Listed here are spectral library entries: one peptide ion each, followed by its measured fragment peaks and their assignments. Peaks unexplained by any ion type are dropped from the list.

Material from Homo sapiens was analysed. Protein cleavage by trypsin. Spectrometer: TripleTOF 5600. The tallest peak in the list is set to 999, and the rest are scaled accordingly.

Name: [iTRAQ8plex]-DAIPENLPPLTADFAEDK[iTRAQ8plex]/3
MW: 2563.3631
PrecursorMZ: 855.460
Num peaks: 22
195.113 60 int. PP
341.145 285 int. PEN
409.246 153 int. PPLT
420.238 338 b1
451.314 226 y1
463.278 78 a2
491.277 595 b2
566.341 176 y2
576.359 204 a3
595.307 201 int. PPLTAD
604.362 999 b3
695.388 153 y3
766.414 137 y4
830.460 68 b5
913.487 92 y5
944.502 366 b6
1028.501 84 y6
1057.583 529 b7
1099.567 75 y7
1200.602 128 y8
1410.724 60 y10
1507.790 350 y11
Estimated confidence: 99%

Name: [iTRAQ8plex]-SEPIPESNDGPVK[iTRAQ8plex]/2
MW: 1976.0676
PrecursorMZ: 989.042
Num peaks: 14
392.239 63 b1
451.318 174 y1
493.287 63 a2
503.271 63 b2-H2O
521.287 174 b2
623.821 32 y9^2+
647.431 32 y3
704.449 159 y4
731.425 252 b4
1020.553 32 y7
1246.664 79 y9
1456.768 47 y11
1526.769 47 b12
1977.067 999 prec
Estimated confidence: 99%

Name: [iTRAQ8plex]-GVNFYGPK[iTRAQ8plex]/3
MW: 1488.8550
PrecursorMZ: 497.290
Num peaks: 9
136.076 566 Imm-Y
274.694 149 y2^2+
305.210 391 tag ion
362.240 233 b1
451.316 999 y1
461.310 152 b2
548.369 131 y2
575.339 424 b3
722.409 180 b4
Estimated confidence: 98%